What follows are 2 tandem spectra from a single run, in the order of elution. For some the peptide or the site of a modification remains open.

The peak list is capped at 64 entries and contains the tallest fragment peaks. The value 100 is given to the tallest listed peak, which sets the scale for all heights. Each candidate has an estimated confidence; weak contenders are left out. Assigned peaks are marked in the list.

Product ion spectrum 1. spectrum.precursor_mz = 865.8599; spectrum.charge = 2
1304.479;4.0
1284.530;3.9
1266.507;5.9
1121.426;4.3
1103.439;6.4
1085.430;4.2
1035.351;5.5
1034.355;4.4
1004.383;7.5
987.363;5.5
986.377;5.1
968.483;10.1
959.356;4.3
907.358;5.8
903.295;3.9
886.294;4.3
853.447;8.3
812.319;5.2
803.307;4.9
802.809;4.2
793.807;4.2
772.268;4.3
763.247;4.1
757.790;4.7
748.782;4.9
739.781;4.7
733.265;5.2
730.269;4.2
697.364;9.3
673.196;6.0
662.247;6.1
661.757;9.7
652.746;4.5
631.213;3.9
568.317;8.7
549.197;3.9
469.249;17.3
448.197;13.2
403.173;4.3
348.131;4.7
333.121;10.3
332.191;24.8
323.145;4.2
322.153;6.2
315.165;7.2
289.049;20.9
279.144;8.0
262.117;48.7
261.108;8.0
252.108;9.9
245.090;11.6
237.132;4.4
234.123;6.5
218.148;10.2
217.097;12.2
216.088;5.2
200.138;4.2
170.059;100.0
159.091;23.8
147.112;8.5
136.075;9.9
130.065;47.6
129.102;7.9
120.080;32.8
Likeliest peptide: no peptide assigned

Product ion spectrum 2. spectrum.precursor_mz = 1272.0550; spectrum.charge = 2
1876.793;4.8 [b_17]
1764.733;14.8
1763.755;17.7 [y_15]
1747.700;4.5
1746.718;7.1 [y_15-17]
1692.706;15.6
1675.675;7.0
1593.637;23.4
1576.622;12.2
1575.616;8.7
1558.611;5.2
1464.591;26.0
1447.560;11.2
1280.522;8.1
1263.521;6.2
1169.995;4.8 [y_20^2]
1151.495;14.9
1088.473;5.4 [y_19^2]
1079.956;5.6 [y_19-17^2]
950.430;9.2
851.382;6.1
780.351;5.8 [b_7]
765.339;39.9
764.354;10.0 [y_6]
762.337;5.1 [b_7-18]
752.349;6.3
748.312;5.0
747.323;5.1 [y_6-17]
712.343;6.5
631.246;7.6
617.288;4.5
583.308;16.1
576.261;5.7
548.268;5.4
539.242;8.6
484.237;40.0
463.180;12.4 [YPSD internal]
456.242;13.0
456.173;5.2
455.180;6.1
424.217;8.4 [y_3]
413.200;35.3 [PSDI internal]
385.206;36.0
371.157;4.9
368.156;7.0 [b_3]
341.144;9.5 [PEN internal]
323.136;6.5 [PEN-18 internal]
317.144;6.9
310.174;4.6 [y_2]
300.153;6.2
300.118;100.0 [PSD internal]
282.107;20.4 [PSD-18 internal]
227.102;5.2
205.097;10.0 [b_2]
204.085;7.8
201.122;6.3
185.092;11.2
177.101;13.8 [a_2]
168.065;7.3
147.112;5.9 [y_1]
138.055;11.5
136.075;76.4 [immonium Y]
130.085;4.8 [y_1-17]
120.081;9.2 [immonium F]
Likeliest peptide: GFYPSDISVEWESN(-17.03)GQPENNYK [0.25]; GFYPSDISVEWESNGQ(-17.03)PENNYK [0.10]

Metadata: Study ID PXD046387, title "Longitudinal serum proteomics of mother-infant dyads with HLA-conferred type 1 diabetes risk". Taxonomy: Homo sapiens. The proteins were cleaved with trypsin. Fragmentation was carried out by HCD, with Q Exactive HF as the instrument.